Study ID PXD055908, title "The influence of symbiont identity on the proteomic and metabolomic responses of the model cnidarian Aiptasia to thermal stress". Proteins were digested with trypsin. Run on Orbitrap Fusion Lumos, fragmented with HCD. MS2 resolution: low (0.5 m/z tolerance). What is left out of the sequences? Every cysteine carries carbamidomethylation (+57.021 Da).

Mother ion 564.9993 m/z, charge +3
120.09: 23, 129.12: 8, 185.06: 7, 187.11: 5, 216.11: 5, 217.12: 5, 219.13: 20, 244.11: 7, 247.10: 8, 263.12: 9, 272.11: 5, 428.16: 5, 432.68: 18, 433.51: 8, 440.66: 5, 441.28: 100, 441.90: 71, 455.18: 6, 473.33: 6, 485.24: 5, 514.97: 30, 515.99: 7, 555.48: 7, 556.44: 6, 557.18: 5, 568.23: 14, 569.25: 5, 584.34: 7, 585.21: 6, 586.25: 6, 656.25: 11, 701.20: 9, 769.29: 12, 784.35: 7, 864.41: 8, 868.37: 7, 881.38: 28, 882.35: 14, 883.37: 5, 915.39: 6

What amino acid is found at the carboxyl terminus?
Lysine (K).

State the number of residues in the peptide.
Residues: 15.

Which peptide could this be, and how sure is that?
1. GRQIIPITIDEGRPK (99%)

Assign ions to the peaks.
{"b4-H2O^2": 219.13, "y2": 244.11, "b4": 455.18, "y9^2": 514.97, "b5": 568.23, "y5": 586.25, "y6": 701.20, "y8": 915.39}

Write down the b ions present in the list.
b4 and b5.

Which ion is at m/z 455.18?
mz=455.18; ion=b4; description=the first 4 residues (GRQI), charge 1+

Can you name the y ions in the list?
y2, y5, y6, y8 and y9.